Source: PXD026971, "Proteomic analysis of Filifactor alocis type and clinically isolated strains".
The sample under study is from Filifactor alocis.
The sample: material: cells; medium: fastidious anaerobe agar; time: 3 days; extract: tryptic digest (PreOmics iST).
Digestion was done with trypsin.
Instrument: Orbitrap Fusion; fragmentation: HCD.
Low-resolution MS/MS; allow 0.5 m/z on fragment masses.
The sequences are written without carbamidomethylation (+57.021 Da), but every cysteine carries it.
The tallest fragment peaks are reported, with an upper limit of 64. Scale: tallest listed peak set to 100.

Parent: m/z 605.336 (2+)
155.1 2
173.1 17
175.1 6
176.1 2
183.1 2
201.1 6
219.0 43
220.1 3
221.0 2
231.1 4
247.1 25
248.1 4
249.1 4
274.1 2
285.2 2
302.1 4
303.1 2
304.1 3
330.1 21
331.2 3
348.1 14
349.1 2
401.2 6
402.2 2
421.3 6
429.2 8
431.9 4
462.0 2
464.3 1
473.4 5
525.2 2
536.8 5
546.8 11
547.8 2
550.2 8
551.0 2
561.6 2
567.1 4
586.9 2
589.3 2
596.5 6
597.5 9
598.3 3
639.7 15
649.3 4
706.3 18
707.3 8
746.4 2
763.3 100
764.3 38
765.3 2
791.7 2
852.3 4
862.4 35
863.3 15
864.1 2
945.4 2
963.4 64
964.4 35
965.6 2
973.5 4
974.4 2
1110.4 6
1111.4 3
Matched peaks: y1 = 175.1 | y2 = 274.1 | y3 = 421.3 | y4 = 550.2 | y5 = 649.3 | y6 = 706.3 | y7 = 763.3 | y8 = 862.4 | y8^2 = 431.9 | y9 = 963.4 | y10 = 1110.4 | b2 = 247.1 | b3 = 348.1 | y9-H2O = 945.4 | y10-H2O^2 = 546.8 | b3-H2O = 330.1 | b4-H2O = 429.2 | a2 = 219.0 | y4 13C = 551.0 | y6 13C = 707.3 | y7 13C = 764.3 | y8 13C = 863.3 | y9 13C = 964.4 | y10 13C = 1111.4
First choice: VFTVGGVQ[Deamidated]FVR (very strong)
PTMs: deamidation on Q8
Chemical formula: C57H88N14O15
Monoisotopic mass: 1208.6554 Da
Explained intensity: 76%
Taxon: Filifactor alocis
Precursor neutral mass: 1208.657 Da
Order taken from the database: none